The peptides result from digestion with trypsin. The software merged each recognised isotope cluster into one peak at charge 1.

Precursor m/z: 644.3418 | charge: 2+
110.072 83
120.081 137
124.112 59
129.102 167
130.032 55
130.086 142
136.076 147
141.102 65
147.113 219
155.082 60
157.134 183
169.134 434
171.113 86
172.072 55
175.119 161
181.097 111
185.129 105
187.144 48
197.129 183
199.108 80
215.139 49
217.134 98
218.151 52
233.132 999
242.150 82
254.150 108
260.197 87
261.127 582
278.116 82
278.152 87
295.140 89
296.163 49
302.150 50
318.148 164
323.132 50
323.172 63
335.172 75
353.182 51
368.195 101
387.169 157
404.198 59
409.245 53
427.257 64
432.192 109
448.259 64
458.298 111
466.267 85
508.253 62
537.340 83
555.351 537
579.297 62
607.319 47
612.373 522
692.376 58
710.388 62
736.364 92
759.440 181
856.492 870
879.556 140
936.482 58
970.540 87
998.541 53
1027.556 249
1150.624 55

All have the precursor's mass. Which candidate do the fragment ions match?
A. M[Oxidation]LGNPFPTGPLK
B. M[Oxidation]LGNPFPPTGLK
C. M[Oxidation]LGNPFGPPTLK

C, namely M[Oxidation]LGNPFGPPTLK.

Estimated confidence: high
Explained peaks: Imm-F at 120.081; y1-H2O at 129.102; y1-NH3 at 130.086; y1 at 147.113; internal GP at 155.082; internal LG at 171.113; internal GN at 172.072; internal PT-H2O at 181.097; internal TL-CO at 187.144; b2-CH4SO at 197.129; internal PT at 199.108; internal TL at 215.139; a2 at 233.132; b3-CH4SO at 254.150; y2 at 260.197; b2 at 261.127; internal PPT-H2O at 278.152; internal PPT at 296.163; internal PFG at 302.150; b3 at 318.148; internal GPPT at 353.182; b4-CH4SO at 368.195; a4 at 404.198; internal PPTL at 409.245; b4 at 432.192; y4 at 458.298; y5-H2O at 537.340; y5 at 555.351; y6 at 612.373; y7 at 759.440; y8 at 856.492; y9 at 970.540; y10 at 1027.556